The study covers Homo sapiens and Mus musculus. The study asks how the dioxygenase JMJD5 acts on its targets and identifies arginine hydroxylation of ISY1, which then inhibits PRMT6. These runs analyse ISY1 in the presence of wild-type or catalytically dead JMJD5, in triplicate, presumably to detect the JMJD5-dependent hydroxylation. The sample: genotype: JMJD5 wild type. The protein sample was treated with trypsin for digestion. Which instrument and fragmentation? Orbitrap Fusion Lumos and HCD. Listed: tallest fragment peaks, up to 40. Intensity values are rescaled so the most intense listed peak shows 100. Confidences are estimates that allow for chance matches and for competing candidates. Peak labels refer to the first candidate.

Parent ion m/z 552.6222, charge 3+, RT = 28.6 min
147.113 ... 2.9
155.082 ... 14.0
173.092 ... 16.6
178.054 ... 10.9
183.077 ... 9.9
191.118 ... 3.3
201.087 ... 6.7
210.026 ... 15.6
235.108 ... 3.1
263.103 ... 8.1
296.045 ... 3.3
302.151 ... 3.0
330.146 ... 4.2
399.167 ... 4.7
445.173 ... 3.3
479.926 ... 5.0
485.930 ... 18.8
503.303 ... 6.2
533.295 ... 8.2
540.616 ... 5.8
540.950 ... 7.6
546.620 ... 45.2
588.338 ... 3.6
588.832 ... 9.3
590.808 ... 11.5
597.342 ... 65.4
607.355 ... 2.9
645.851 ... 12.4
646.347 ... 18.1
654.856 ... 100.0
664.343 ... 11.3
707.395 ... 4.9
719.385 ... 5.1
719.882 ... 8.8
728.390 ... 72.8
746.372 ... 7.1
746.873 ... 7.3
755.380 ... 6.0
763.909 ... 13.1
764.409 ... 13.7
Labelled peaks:
147.11	y1+ +K
503.30	y8++
597.34	y10++ +ST
654.86	y11++ +D
728.39	y12++ +F
485.93	y12+++
763.91	y13++ +A
201.09	b2+ +EA
755.38	b13++
588.34	y10-H2O++
588.83	y10-NH3++
645.85	y11-H2O++
646.35	y11-NH3++
719.39	y12-H2O++
719.88	y12-NH3++
183.08	b2-H2O+
330.15	b3-H2O+
445.17	b4-H2O+
746.37	b13-H2O++
173.09	a2+
546.62	prec-H2O+++
235.11	internal-FD-CO
263.10	internal-FD
746.87	b13-H2O++ iso1
764.41	y13++ iso1
Leading candidate: EAFDSTSRFARLQK
ID confidence: good
Mods: none | Chemical formula: C72H114N22O23 | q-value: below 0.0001 | Observed mass: 1654.845 Da | Order not shown by the fragments: S5-T6, S7-Q13